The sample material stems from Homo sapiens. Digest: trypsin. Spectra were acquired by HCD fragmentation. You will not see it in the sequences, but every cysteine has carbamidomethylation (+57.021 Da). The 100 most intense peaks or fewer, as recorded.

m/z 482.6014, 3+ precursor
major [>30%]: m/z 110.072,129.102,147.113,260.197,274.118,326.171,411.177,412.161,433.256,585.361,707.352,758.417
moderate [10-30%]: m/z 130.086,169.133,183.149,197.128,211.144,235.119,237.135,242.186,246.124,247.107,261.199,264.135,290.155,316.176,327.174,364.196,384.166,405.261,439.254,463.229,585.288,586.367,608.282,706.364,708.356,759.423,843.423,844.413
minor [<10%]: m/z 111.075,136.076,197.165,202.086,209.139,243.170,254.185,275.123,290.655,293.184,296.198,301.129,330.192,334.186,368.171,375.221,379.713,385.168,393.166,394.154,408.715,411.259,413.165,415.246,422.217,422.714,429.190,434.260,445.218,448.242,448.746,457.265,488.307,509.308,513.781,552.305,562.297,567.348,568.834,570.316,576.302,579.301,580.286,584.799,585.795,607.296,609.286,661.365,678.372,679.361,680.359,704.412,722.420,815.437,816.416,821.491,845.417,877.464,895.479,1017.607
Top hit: QYHPVVHPLDLK
Estimated probability: 99%
Modified residues: none
Formula: C68H104N18O17
Precursor mass error: -0.2 ppm
Share of listed intensity explained: 77%
Bonds covered: 8 of 11
Source protein: Kinetochore-associated protein NSL1 homolog (NSL1, Q96IY1)
Location: 150-161
Protein's organism: Homo sapiens
Order not fixed by the main ion series: Q1-H3, P4-V5
Fragment assignments: internal PLD (326.171), imm(H) (110.072), y2 (260.197), y1-H2O (129.102), y1 (147.113), y5 (585.361), b3-H2O (411.177), b3-NH3 (412.161), b2-H2O (274.118), internal HPVV (433.256), b6-NH3 (707.352), y1-NH3 (130.086), y2-H2O (242.186), b5-NH3 (608.282), b6-H2O (706.364), internal PL-CO (183.149), internal PV-CO (169.133), internal HP (235.119), internal PLD iso1 (327.174), internal PV (197.128), internal HPLD (463.229), b10-NH3++ (585.288), internal PL (211.144), b7-H2O (843.423), internal PLDL (439.254), b7-NH3 (844.413), y2 iso1 (261.199), y5 iso1 (586.367), internal VH (237.135), a2 (264.135), b6-NH3 iso1 (708.356), y5++ (293.184), b10-H2O++ (584.799), y4 (488.307), b5-H2O (607.296), b10-NH3++ iso1 (585.795), y3 (375.221), internal PVV (296.198), b7-H2O++ (422.217), b3 (429.190), b5-NH3 iso1 (609.286), y9++ (509.308), b3-NH3 iso1 (413.165), imm(Y) (136.076), b7-H2O++ iso1 (422.714), internal HPVV iso1 (434.260), y7 (821.491), y6-H2O (704.412), internal VH-CO (209.139), y6 (722.420), y2-NH3 (243.170), b2-H2O iso1 (275.123), y10-H2O++ (568.834), b7-NH3 iso1 (845.417), internal YH (301.129), internal HPV (334.186), imm(H) iso1 (111.075), y5-H2O (567.348), y9 (1017.607)